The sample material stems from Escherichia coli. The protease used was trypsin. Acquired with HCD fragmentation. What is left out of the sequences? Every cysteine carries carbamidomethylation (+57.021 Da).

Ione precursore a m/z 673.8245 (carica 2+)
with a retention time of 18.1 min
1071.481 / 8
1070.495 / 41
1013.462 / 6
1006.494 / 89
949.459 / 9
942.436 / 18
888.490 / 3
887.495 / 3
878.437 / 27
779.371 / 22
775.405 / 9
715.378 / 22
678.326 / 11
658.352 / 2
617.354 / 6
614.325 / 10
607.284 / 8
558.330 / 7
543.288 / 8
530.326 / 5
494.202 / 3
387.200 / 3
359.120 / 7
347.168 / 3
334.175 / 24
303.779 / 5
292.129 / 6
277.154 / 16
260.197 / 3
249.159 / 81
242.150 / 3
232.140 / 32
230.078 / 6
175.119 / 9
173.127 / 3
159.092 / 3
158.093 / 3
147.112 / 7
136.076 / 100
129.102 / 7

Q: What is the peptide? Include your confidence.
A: {"YIGAYTALM(+15.99)DGR": 0.99}

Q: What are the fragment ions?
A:
- y(1), 175.12
- y(2), 232.14
- y(3), 347.17
- y(4), 494.20
- y(5), 607.28
- y(6), 678.33
- y(7), 779.37
- y(8), 942.44
- y(9), 1013.46
- y(10), 1070.50
- b(2), 277.15
- b(3), 334.18
- y(1)-NH3, 158.09
- y(5)-CH4SO, 543.29
- y(6)-CH4SO, 614.33
- y(7)-CH4SO, 715.38
- y(8)-CH4SO, 878.44
- y(10)-CH4SO, 1006.49
- b(4)-H2O, 387.20
- a(2), 249.16
- internal IGA, 242.15
- internal GAY, 292.13
- immonium Y, 136.08

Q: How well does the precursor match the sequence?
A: +0.6 ppm, based on a calculated m/z of 673.8241.

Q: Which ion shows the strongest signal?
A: mz=136.076; ion=immonium Y; description=the immonium ion of tyrosine

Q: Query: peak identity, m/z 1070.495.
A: m/z 1070.495 is assigned as y(10), that is, the last 10 residues (GAYTALMDGR), charge 1+.

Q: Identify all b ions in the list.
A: b2 and b3.